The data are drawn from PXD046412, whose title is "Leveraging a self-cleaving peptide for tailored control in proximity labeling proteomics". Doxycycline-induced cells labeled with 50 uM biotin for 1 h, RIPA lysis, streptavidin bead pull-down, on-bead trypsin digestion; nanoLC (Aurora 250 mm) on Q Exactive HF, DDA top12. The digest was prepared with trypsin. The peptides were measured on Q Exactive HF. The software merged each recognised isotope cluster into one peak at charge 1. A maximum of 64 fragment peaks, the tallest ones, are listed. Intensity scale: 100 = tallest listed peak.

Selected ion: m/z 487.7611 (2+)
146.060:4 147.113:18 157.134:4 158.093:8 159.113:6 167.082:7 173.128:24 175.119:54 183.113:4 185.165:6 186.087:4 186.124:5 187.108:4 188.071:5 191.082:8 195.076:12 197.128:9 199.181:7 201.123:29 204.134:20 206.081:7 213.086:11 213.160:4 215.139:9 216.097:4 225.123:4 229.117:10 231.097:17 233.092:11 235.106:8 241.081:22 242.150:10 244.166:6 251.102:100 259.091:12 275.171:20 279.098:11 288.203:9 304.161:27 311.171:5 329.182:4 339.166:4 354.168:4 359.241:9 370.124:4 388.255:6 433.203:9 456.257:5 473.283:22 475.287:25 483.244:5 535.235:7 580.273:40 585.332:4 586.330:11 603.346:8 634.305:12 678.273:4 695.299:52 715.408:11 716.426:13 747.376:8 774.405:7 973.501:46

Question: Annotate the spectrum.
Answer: 147.113 y1 +K; 204.134 y2 +G; 275.171 y3 +A; 388.255 y4 +L; 475.287 y5 +S; 603.346 y6 +Q; 716.426 y7 +L; 259.091 b2 +EE; 186.124 y2-H2O; 187.108 y2-NH3; 585.332 y6-H2O; 241.081 b2-H2O; 354.168 b3-H2O; 231.097 a2; 242.150 int. LAG; 311.171 int. LQS-H2O; 329.182 int. LQS

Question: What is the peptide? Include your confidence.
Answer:
* EELQSLAGK [0.99]

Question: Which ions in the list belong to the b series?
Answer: b2.

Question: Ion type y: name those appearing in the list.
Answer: y1, y2, y3, y4, y5, y6 and y7.

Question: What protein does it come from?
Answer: Keratin, type II cytoskeletal 8 (KRT8, P05787), residues 287 to 295.